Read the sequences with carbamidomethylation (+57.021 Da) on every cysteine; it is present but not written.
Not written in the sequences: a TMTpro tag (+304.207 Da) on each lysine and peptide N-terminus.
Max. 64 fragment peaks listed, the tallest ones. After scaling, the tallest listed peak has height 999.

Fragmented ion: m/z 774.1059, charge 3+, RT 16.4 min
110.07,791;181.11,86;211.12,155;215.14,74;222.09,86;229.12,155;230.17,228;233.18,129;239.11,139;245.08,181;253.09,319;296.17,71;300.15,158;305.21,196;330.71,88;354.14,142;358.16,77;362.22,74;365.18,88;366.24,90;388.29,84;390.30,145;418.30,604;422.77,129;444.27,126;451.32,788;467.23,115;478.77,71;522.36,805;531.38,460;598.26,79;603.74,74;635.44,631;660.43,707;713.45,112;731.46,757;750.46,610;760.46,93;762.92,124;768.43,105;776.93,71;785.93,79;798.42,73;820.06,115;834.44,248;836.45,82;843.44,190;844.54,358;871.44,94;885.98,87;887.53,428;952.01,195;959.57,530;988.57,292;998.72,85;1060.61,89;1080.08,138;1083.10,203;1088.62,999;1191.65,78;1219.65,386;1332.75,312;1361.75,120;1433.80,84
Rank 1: LLEALDEMLTHDIAK, 99%
PTMs: only the fixed ones
Elemental formula: C91[13C]14H176N20[15N]4O31S
Theoretical neutral mass: 2319.3005 Da
Precursor error: -2.0 ppm
Bonds covered: 14 of 14
Protein match: EH domain-containing protein 2 (EHD2, Q9NZN4)
Location: 378-392
Species: Homo sapiens
Precursor neutral mass: 2319.296 Da
Order not fixed by the main ion series: none
Fragment ions: 451.32 is y1, 522.36 is y2, 635.44 is y3, 750.46 is y4, 887.53 is y5, 444.27 is y5++, 988.57 is y6, 1361.75 is y9, 952.01 is y14++, 418.30 is b1, 531.38 is b2, 660.43 is b3, 731.46 is b4, 844.54 is b5, 959.57 is b6, 1088.62 is b7, 1219.65 is b8, 1332.75 is b9, 1433.80 is b10, 785.93 is b11++, 843.44 is b12++, 713.45 is b4-H2O, 776.93 is b11-H2O++, 834.44 is b12-H2O++, 390.30 is a1, 1060.61 is a7, 1191.65 is a8, 768.43 is precursor-NH3+++, 211.12 is int(TH-CO), 215.14 is int(LT), 229.12 is int(LD), 239.11 is int(TH), 245.08 is int(DE), 253.09 is int(HD), 300.15 is int(ALD), 354.14 is int(THD), 358.16 is int(LDE), 467.23 is int(LTHD), 110.07 is H immonium, 305.21 is cleaved tag

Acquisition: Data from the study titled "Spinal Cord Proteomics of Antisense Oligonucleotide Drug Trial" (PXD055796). Derived from Homo sapiens. Conditions of this sample: run type: fraction series; material: spinal cord tissue; extract: high-pH reversed-phase peptide fraction; fraction: 05. The peptides result from digestion with trypsin. Setup: Orbitrap Astral, HCD.